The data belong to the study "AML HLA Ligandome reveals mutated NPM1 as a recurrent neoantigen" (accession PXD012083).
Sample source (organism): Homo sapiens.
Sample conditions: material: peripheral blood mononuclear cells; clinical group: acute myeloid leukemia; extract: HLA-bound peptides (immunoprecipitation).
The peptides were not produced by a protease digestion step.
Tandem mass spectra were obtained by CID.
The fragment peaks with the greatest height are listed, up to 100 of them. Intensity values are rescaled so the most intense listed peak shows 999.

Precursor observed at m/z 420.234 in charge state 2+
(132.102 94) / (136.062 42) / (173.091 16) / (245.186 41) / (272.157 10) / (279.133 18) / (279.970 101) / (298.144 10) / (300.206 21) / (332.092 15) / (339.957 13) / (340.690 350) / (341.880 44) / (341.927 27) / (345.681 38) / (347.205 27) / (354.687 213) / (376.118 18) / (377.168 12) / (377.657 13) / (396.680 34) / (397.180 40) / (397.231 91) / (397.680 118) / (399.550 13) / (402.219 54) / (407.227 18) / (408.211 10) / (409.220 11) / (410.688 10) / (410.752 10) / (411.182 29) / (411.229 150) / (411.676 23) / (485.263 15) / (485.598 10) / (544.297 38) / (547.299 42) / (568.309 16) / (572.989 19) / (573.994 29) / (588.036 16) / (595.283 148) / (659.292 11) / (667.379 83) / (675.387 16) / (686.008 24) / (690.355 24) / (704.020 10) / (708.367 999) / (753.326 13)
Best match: TAVHDAIL
Certainty: 95%
Mods: none; Intensity explained: 57%; Bonds covered: 5 of 7; Source protein: Small ribosomal subunit protein eS7 (RPS7, P62081); Residues: 123-130; Organism: Homo sapiens; Residues the ladder does not order: T1-A2, D5-A6
Peak identities:
y1	132.102
y2	245.186
y5	568.309
y6	667.379
b2	173.091
b3	272.157
b4	409.220
b6	595.283
b6++	298.144
b7	708.367
b7++	354.687
b7-H2O	690.355
b7-H2O++	345.681
precursor-H2O++	411.229